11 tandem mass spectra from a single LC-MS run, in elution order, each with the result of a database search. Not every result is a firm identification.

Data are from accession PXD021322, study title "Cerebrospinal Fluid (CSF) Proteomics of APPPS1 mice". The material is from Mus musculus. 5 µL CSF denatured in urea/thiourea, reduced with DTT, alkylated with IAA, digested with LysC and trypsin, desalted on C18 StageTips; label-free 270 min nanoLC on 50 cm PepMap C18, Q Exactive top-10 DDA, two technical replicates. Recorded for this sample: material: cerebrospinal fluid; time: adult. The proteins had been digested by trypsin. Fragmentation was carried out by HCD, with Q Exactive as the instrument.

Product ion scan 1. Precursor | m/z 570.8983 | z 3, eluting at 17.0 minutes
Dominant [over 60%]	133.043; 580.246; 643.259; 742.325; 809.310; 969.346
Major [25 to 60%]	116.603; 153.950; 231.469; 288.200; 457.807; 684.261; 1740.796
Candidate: RPDGC(cam)GVC(cam)GGDGSTC(cam)R
Reliability: 0.90
Modifications: carbamidomethylation on C5, carbamidomethylation on C8 and carbamidomethylation on C15
Precursor error: +3.6 ppm
Cleavages seen: 4 of 15
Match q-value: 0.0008
Precursor neutral mass: 1709.673 Da
Marked peaks: {"imm C(cam)": 133.043, "y5": 580.246, "b6": 643.259, "b7": 742.325, "y8": 809.310, "y9": 969.346}

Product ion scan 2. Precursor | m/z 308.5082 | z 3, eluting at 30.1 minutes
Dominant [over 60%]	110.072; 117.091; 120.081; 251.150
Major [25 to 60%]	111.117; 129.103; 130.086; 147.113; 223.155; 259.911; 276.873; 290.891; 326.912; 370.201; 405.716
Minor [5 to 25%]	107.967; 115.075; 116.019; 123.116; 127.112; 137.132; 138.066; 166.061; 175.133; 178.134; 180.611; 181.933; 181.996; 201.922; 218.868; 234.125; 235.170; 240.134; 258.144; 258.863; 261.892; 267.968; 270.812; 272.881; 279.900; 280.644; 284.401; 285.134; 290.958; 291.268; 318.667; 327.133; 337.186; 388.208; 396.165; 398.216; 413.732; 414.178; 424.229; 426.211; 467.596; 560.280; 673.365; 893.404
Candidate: LHLHFEK
Reliability: 0.90
Modifications: none
Precursor error: +0.3 ppm
Cleavages seen: 4 of 6
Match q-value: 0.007
Precursor neutral mass: 922.503 Da
Marked peaks: {"imm H": 110.072, "imm F": 120.081, "y1-18": 129.103, "y1-17": 130.086, "y1": 147.113, "a2": 223.155, "b2": 251.150, "y2-18": 258.144, "y6^3+": 270.812, "y4^2+": 280.644, "y5^2+": 337.186, "int(HLH)": 388.208, "int(HFE-18)": 396.165, "int(LHF)": 398.216, "y6^2+": 405.716, "int(HFE)": 414.178, "y4": 560.280, "y5": 673.365}

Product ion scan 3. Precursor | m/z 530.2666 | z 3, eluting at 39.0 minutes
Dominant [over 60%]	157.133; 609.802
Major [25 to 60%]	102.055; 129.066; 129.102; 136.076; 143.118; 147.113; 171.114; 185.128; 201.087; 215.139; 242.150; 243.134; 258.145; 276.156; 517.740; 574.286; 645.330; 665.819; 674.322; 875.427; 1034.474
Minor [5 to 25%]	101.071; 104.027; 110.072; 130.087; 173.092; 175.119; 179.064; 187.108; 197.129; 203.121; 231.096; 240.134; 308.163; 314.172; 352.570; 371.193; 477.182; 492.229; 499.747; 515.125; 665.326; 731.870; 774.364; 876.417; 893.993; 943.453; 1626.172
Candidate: AGLEAIGNQKDTDEK
Reliability: 0.99
Modifications: none
Precursor error: +2.5 ppm
Cleavages seen: 8 of 14
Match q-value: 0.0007
Precursor neutral mass: 1587.778 Da
Marked peaks: {"a2": 101.071, "imm E": 102.055, "b2": 129.066, "y1-18": 129.102, "y1-17": 130.087, "int(GL-28)": 143.118, "y1": 147.113, "int(AI-28)": 157.133, "int(GL)": 171.114, "int(EA-28)": 173.092, "int(AI)": 185.128, "int(EA)": 201.087, "int(LE-28)": 215.139, "b3": 242.150, "int(LE)": 243.134, "y2-18": 258.145, "y2": 276.156, "int(LEA)": 314.172, "b4": 371.193, "y4": 492.229, "y9^2+": 517.740, "y10^2+": 574.286, "y11^2+": 609.802, "y12^2+": 674.322, "y9": 1034.474}

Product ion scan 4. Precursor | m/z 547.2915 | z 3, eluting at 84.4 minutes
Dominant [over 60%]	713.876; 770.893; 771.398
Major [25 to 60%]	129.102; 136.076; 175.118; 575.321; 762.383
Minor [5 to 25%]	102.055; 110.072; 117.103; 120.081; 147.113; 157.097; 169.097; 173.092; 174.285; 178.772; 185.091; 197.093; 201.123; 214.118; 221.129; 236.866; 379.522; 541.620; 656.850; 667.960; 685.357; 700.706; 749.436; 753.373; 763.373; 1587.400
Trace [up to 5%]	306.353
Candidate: VNGGYSGLRDVYIAR
Reliability: 0.90
Modifications: none
Precursor error: +3.0 ppm
Cleavages seen: 6 of 14
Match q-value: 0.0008
Precursor neutral mass: 1638.853 Da
Marked peaks: {"imm Y": 136.076, "y1": 175.118, "b2-17": 197.093, "b2": 214.118, "parent-17^3+": 541.620, "y10^2+": 575.321, "y11^2+": 656.850, "y12^2+": 685.357, "y13^2+": 713.876, "y14-17^2+": 762.383, "y14^2+": 770.893, "y14^2+ isotope": 771.398}

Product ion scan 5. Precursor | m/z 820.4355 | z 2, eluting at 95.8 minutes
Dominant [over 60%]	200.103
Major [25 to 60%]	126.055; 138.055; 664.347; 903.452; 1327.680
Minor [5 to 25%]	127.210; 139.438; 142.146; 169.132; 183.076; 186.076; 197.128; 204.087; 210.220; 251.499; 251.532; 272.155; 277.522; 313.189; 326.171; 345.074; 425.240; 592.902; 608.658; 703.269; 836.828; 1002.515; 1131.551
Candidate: AQIPVEVSESAPVGTR
Reliability: 0.90
Modifications: none
Precursor error: -0.8 ppm
Cleavages seen: 5 of 15
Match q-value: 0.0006
Precursor neutral mass: 1638.856 Da
Marked peaks: {"int(PV-28)": 169.132, "b2-17": 183.076, "int(PV)": 197.128, "b2": 200.103, "b3": 313.189, "int(PVE)": 326.171, "int(PVEV)": 425.240, "y13^2+": 664.347, "y9": 903.452, "y10": 1002.515, "y11": 1131.551, "y13": 1327.680}

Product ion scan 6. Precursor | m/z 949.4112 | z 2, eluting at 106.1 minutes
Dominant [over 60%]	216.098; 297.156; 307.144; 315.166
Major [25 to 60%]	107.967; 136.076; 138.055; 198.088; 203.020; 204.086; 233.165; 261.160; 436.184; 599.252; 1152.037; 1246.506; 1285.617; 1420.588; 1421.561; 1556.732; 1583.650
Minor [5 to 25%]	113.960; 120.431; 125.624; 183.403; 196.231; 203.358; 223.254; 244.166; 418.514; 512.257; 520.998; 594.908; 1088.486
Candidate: NTVYSSSGMC(cam)VLYEC(cam)K
Reliability: 0.90
Modifications: carbamidomethylation on C10 and carbamidomethylation on C15
Precursor error: +1.2 ppm
Cleavages seen: 7 of 15
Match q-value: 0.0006
Precursor neutral mass: 1896.808 Da
Marked peaks: {"imm Y": 136.076, "b2-18": 198.088, "b2": 216.098, "b3-18": 297.156, "y2": 307.144, "b3": 315.166, "y3": 436.184, "y4": 599.252, "y10": 1246.506, "y12": 1420.588, "y13": 1583.650}

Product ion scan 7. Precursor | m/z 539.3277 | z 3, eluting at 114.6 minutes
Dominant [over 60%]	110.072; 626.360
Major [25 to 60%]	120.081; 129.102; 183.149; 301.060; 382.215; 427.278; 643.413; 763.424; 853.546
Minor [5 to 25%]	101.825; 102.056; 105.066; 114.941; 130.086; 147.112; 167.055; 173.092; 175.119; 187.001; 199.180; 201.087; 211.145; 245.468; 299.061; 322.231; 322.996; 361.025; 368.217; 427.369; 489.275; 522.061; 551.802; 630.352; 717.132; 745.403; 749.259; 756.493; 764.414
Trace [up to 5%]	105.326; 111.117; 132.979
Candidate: RLLAGDHPIELLLR
Reliability: 0.90
Modifications: none
Precursor error: +2.7 ppm
Cleavages seen: 6 of 13
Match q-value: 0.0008
Precursor neutral mass: 1614.961 Da
Marked peaks: {"imm E": 102.056, "imm H": 110.072, "y1": 175.119, "int(PI-28)": 183.149, "int(PI)": 211.145, "b7^2+": 382.215, "y7^2+": 427.278, "b10^2+": 551.802, "b6": 626.360, "y5": 643.413, "b7-18": 745.403, "y6": 756.493, "b7": 763.424, "y7": 853.546}

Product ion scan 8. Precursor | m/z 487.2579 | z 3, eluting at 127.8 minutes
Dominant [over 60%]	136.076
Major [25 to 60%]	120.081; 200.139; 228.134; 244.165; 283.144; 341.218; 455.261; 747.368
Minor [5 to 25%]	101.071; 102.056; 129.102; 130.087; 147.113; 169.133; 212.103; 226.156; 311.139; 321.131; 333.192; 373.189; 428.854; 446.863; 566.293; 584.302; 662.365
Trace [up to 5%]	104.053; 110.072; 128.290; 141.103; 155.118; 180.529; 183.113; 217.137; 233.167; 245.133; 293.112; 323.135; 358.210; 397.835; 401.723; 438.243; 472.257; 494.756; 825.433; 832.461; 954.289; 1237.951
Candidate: NILMQLYEPNPK
Reliability: 0.99
Modifications: none
Precursor error: -1.5 ppm
Cleavages seen: 9 of 11
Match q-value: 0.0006
Precursor neutral mass: 1458.752 Da
Marked peaks: {"imm Q": 101.071, "imm E": 102.056, "imm M": 104.053, "y1-18": 129.102, "y1-17": 130.087, "imm Y": 136.076, "y1": 147.113, "a2": 200.139, "int(PN)": 212.103, "int(LM-28)": 217.137, "y2-18": 226.156, "b2": 228.134, "y2": 244.165, "int(LM)": 245.133, "int(YE)": 293.112, "b3": 341.218, "y3": 358.210, "int(LMQ)": 373.189, "y4": 455.261, "b4": 472.257, "y8^2+": 494.756, "y5-18": 566.293, "y5": 584.302, "y6": 747.368}

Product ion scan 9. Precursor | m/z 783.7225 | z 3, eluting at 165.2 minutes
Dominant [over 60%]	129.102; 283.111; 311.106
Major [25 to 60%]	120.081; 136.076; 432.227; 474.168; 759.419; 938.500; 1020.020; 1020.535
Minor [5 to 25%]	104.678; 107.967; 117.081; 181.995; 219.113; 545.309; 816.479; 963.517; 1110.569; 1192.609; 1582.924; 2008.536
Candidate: M(ox)YYSGVDPTKDIFTGLIGPMK
Reliability: 0.90
Modifications: oxidation on M1
Precursor error: +1.0 ppm
Cleavages seen: 7 of 20
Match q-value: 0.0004
Precursor neutral mass: 2348.146 Da
Marked peaks: {"imm F": 120.081, "y1-18": 129.102, "imm Y": 136.076, "a2": 283.111, "b2": 311.106, "y4": 432.227, "b3": 474.168, "y5": 545.309, "y14^2+": 759.419, "y8": 816.479, "y18^2+": 938.500, "y9": 963.517, "y19^2+": 1020.020}

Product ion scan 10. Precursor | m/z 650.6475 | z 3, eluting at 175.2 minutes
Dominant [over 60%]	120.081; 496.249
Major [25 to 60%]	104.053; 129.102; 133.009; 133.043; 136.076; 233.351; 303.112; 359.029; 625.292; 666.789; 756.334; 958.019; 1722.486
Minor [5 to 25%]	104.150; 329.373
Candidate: AAC(cam)FQLKDFLMEFSSR
Reliability: 0.90
Modifications: carbamidomethylation on C3
Precursor error: +1.6 ppm
Cleavages seen: 4 of 15
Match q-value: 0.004
Precursor neutral mass: 1948.921 Da
Marked peaks: {"imm M": 104.053, "imm F": 120.081, "imm C(cam)": 133.043, "b3": 303.112, "y4": 496.249, "y5": 625.292, "y6": 756.334}

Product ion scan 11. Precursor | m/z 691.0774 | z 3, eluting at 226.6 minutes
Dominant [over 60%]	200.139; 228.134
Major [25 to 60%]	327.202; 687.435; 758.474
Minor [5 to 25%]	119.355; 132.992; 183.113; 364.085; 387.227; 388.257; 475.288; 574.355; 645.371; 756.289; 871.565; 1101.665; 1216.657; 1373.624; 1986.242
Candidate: NIVFSPLSISAALALVSLGAK
Reliability: 0.70
Competing matches: NIVFSPLSISAALAIVSLGAK, 0.15
I/L variants: identical fragment masses.
Precursor neutral mass: 2070.210 Da
Marked peaks for the leading candidate: {"a2": 200.139, "b2": 228.134, "b3": 327.202, "y4": 388.257, "y5": 475.288, "y6": 574.355, "y7": 687.435, "y8": 758.474, "y9": 871.565}